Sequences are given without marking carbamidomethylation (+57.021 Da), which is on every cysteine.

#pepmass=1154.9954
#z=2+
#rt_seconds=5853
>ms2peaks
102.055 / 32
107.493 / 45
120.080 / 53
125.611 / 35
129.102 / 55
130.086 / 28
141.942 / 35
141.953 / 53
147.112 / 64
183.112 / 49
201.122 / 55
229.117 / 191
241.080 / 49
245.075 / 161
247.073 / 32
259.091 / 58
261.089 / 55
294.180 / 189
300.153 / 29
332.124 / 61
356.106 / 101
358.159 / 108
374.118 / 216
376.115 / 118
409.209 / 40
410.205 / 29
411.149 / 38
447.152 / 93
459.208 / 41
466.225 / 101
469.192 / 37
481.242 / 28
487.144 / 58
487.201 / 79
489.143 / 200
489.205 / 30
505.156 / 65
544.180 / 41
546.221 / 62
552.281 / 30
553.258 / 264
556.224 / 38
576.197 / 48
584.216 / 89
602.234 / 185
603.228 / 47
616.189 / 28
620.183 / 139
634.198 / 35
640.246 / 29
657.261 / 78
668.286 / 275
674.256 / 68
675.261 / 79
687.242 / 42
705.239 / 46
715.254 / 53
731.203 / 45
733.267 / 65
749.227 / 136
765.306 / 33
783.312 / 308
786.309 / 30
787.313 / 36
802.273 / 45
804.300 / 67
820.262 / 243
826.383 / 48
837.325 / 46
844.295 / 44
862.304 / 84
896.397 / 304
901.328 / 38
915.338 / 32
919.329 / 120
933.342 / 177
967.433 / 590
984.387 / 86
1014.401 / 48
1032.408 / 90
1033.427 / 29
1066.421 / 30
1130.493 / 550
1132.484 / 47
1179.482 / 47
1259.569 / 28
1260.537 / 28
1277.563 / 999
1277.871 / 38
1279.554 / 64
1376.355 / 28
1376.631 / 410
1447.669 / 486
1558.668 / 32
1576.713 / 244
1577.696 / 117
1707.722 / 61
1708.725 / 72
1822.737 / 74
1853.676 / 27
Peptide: IDEEDMEAVFYALDDSGDFK
Chance of being right: 0.99
Alternatives: nothing close
Elemental formula: C101H145N21O39S
Calculated mass: 2307.9729 Da
Matched intensity: 72%
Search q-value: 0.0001
From protein: Ion transport domain-containing protein (AXG93_509s1530, A0A176W9B8)
Position in protein: 375-394
Precursor neutral mass: 2307.976 Da
Order not fixed by the main ion series: I1-D2, D5-M6
Peak identities:
102.055  imm E
120.080  imm F
129.102  y1-H2O
130.086  y1-NH3
147.112  y1
201.122  a2
229.117  b2
241.080  int(EE-H2O)
245.075  int(DE)
247.073  int(DM)
259.091  int(EE)
261.089  int(ME)
294.180  y2
300.153  int(EAV)
332.124  int(MEA)
356.106  int(DEE-H2O)
358.159  b3
374.118  int(DEE)
376.115  int(EDM)
409.209  y3
410.205  int(VFY)
447.152  int(DMEA)
459.208  a4
466.225  y4
469.192  b4-H2O
481.242  int(AVFY)
487.201  b4
489.143  int(DEED)
505.156  int(EEDM)
553.258  y5
584.216  b5-H2O
668.286  y6
715.254  b6-H2O
733.267  b6
765.306  y7-H2O
783.312  y7
844.295  b7-H2O
862.304  b7
896.397  y8
915.338  b8-H2O
933.342  b8
967.433  y9
1014.401  b9-H2O
1032.408  b9
1130.493  y10
1179.482  b10
1260.537  y11-NH3
1277.563  y11
1376.631  y12
1447.669  y13
1576.713  y14

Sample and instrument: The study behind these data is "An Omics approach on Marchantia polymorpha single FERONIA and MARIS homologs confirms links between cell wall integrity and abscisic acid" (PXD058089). Organism: Marchantia polymorpha. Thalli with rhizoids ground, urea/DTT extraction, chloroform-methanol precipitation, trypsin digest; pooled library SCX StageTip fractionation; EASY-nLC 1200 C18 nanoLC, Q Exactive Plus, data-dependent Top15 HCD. Enzyme used for proteolysis: trypsin. For these measurements the instrument was Q Exactive Plus and fragmentation was done by HCD.